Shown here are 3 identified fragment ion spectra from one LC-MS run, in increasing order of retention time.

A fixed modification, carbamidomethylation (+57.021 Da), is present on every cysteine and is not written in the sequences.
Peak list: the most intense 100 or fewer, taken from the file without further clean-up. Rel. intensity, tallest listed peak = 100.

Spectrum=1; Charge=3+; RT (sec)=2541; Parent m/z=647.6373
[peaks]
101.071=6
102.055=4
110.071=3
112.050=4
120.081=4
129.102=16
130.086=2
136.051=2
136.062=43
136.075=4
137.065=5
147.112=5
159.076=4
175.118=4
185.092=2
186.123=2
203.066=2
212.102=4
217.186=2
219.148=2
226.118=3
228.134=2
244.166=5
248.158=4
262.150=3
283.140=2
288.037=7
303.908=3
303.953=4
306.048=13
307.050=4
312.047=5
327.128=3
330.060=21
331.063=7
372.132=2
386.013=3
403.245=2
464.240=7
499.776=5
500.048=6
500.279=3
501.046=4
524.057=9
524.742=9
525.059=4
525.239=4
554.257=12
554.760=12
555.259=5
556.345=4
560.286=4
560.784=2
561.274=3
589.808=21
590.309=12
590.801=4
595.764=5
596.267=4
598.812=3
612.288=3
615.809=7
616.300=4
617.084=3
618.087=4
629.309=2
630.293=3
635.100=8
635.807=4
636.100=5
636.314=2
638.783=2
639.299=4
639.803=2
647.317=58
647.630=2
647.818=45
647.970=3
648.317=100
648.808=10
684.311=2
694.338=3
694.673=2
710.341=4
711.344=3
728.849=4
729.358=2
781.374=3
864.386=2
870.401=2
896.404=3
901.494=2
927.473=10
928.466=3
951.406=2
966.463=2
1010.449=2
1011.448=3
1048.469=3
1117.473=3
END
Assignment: SDGPQWSAGQPCNPSKPK (probable, 90%)
Mods: only the fixed ones
Precursor error: +2.8 ppm
Matched intensity: 11%
Neutral mass: 1939.890 Da
Fragment annotation:
147.112	y1
244.166	y2
556.345	y5
927.473	y8
464.240	y8++
635.807	y12++
728.849	y13++
561.274	y15+++
203.066	b2
129.102	y1-H2O
130.086	y1-NH3
647.630	p+++
101.071	immonium Q
636.314	y12++ isotope
647.970	p+++ isotope

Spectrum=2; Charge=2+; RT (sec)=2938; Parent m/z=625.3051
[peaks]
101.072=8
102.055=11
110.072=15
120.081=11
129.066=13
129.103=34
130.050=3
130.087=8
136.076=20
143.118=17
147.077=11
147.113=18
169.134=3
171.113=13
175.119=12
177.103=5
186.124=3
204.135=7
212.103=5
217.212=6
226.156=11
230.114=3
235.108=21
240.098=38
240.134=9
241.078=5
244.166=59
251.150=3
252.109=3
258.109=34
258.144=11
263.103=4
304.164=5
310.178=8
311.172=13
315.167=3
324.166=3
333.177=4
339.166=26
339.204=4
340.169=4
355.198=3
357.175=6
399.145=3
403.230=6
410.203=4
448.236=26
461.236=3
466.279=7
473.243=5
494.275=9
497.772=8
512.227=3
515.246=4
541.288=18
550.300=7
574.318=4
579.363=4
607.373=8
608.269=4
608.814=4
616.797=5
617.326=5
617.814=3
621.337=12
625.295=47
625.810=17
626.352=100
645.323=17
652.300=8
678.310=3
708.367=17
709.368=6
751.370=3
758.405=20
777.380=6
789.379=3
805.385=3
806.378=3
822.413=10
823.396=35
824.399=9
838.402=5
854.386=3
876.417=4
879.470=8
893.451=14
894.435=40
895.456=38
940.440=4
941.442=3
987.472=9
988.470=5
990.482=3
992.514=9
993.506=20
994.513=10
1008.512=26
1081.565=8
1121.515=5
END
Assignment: KGDDVYVYYK (probable, 90%)
Mods: none
Precursor error: -5.6 ppm
Matched intensity: 11%
Neutral mass: 1248.596 Da
Fragment annotation:
147.113	y1
310.178	y2
473.243	y3
1121.515	y9
186.124	b2
515.246	b5
678.310	b6
777.380	b7
940.440	b8
129.103	y1-H2O
130.087	y1-NH3
616.797	p-NH3++
136.076	immonium Y
941.442	b8 isotope

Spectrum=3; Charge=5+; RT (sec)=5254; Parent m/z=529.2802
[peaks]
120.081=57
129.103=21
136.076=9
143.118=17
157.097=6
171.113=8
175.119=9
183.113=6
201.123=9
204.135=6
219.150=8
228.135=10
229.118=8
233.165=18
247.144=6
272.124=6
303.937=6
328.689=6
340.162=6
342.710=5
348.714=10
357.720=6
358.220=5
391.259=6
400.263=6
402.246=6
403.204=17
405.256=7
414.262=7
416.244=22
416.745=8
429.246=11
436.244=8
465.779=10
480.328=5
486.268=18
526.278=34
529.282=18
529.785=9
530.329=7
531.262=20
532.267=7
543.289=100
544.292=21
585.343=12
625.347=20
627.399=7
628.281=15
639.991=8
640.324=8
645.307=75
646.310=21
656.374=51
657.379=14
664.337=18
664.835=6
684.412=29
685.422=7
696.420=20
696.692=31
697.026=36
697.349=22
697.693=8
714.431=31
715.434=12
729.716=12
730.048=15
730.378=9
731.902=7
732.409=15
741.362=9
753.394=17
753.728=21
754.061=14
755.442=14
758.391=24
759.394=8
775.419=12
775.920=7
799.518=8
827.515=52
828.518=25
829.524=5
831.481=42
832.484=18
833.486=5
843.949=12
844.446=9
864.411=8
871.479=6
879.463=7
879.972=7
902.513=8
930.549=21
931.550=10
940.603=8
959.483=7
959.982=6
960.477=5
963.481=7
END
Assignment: IDGVAVGLCAHSPYLRPFTLHYR (confident, 99%)
Mods: only the fixed ones
Precursor error: +2.2 ppm
Matched intensity: 24%
Neutral mass: 2641.365 Da
Fragment annotation:
175.119	y1
731.902	y11++
775.419	y12++
843.949	y13++
879.463	y14++
959.483	y15++
639.991	y15+++
696.692	y17+++
729.716	y18+++
753.394	y19+++
229.118	b2
201.123	a2
529.282	p^5
120.081	immonium F
136.076	immonium Y
640.324	y15+++ isotope
697.026	y17+++ isotope
730.048	y18+++ isotope
730.378	y18+++ 2nd isotope
753.728	y19+++ isotope
754.061	y19+++ 2nd isotope
775.920	y12++ isotope
844.446	y13++ isotope
879.972	y14++ isotope
959.982	y15++ isotope
960.477	y15++ 2nd isotope
Looks chimeric with: FISDKDASVVGFFR/3 at m/z 529.94, with y4 526.278, y5 625.347, b8 864.411, b9 963.481

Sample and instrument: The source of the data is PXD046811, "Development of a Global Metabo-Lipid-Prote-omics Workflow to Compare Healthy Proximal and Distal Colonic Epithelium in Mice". Biological source: Mus musculus. Recorded for this sample: genotype: wild type; health: healthy. Digestion enzyme: trypsin. Note that the data were acquired on Q Exactive HF-X with HCD fragmentation.